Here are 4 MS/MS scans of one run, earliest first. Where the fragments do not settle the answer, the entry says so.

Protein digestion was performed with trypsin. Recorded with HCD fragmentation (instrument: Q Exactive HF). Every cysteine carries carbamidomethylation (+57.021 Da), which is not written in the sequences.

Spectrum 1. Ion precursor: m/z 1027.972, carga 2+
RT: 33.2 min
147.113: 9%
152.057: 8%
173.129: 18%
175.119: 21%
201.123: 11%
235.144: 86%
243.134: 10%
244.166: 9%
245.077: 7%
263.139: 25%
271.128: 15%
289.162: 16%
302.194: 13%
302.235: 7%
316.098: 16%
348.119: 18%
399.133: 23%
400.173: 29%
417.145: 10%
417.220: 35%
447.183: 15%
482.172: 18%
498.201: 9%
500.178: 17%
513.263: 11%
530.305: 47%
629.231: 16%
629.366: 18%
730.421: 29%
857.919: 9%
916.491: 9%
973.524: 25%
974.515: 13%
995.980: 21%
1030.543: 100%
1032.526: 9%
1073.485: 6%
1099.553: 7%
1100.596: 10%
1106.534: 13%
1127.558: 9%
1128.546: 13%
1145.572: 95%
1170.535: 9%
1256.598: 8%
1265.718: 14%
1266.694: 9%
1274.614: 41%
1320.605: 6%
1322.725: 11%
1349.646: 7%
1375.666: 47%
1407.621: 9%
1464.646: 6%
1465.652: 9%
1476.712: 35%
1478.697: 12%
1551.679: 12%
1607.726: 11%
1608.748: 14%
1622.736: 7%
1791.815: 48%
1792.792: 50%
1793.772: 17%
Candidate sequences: unassigned

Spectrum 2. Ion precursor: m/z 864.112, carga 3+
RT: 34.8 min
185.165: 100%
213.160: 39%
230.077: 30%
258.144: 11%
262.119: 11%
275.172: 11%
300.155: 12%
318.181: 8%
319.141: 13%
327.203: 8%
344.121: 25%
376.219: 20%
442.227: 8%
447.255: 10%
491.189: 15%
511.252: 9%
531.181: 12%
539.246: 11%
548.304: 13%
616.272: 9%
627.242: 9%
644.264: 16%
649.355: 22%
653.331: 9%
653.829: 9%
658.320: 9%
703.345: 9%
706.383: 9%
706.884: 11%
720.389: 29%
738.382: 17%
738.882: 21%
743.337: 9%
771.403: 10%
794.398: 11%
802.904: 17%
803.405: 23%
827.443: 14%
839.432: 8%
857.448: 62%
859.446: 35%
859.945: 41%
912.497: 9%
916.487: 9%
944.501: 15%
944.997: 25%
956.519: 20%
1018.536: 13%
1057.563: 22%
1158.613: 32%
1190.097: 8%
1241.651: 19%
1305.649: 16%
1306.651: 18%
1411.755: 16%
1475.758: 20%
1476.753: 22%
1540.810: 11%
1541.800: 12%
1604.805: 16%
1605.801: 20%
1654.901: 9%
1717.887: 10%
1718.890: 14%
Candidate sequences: unknown

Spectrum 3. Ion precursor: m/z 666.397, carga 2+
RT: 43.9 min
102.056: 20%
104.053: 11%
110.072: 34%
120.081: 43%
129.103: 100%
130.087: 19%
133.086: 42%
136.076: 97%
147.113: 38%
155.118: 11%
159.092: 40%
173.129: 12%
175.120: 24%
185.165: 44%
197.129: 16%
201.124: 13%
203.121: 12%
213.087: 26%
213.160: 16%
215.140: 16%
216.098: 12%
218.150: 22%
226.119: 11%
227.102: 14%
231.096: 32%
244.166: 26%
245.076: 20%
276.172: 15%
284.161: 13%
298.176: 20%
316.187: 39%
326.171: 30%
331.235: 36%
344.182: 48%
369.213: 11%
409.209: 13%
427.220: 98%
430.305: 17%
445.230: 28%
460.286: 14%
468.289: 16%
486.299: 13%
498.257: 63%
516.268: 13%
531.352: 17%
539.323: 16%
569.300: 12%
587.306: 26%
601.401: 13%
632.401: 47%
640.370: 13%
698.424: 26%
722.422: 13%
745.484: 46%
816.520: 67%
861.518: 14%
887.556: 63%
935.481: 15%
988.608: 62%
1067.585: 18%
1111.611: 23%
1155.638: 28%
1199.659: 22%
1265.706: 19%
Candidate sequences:
#1 [+27.9949]-TTLTAAITTVLAK	0.80
#2 TT[+27.9949]LTAAITTVLAK	0.05
#3 none of these	0.15
Matched peaks under the best match:
102.056: 20% [a1]
104.053: 11% [?]
110.072: 34% [?]
120.081: 43% [?]
129.103: 100% [y1-H2O]
130.087: 19% [y1-NH3]
133.086: 42% [?]
136.076: 97% [?]
147.113: 38% [y1]
155.118: 11% [?]
159.092: 40% [?]
173.129: 12% [?]
175.120: 24% [?]
185.165: 44% [internal VL-CO]
197.129: 16% [internal TL-H2O]
201.124: 13% [y2-NH3]
203.121: 12% [?]
213.087: 26% [b2-H2O]
213.160: 16% [internal VL]
215.140: 16% [internal TL]
216.098: 12% [?]
218.150: 22% [y2]
226.119: 11% [?]
227.102: 14% [?]
231.096: 32% [b2]
244.166: 26% [?]
245.076: 20% [?]
276.172: 15% [?]
284.161: 13% [?]
298.176: 20% [?]
316.187: 39% [a3]
326.171: 30% [b3-H2O]
331.235: 36% [y3]
344.182: 48% [b3]
369.213: 11% [?]
409.209: 13% [?]
427.220: 98% [b4-H2O]
430.305: 17% [y4]
445.230: 28% [b4]
460.286: 14% [?]
468.289: 16% [?]
486.299: 13% [y10-NH3++]
498.257: 63% [b5-H2O]
516.268: 13% [b5]
531.352: 17% [y5]
539.323: 16% [?]
569.300: 12% [b6-H2O]
587.306: 26% [b6]
601.401: 13% [?]
632.401: 47% [y6]
640.370: 13% [?]
698.424: 26% [?]
722.422: 13% [?]
745.484: 46% [y7]
816.520: 67% [y8]
861.518: 14% [?]
887.556: 63% [y9]
935.481: 15% [?]
988.608: 62% [y10]
1067.585: 18% [?]
1111.611: 23% [?]
1155.638: 28% [?]
1199.659: 22% [?]
1265.706: 19% [?]

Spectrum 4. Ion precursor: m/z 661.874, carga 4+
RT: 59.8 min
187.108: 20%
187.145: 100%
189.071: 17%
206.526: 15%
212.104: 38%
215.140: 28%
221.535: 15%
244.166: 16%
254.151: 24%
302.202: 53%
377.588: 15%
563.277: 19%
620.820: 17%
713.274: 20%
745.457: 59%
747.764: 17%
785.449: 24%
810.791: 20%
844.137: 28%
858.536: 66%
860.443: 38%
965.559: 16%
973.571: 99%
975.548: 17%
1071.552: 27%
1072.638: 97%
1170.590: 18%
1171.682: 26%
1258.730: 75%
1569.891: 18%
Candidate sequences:
#1 ITGMAFRVPTPN[+0.9840]VSVVDLTVRLEK isolated at M+1	0.55
#2 ITGMAFRVPTPNVSVVDLTVRLEK isolated at M+2	0.35
Matched peaks under the best match:
187.108: 20% [internal VS]
187.145: 100% [a2]
189.071: 17% [internal GM]
206.526: 15% [?]
212.104: 38% [?]
215.140: 28% [b2]
221.535: 15% [?]
244.166: 16% [a3]
254.151: 24% [b3-H2O]
302.202: 53% [?]
377.588: 15% [?]
563.277: 19% [?]
620.820: 17% [?]
713.274: 20% [?]
745.457: 59% [y6]
747.764: 17% [y20+++]
785.449: 24% [y14++]
810.791: 20% [?]
844.137: 28% [y23+++]
858.536: 66% [y7]
860.443: 38% [?]
965.559: 16% [?]
973.571: 99% [y8]
975.548: 17% [?]
1071.552: 27% [?]
1072.638: 97% [y9]
1170.590: 18% [?]
1171.682: 26% [?]
1258.730: 75% [y11]
1569.891: 18% [y14]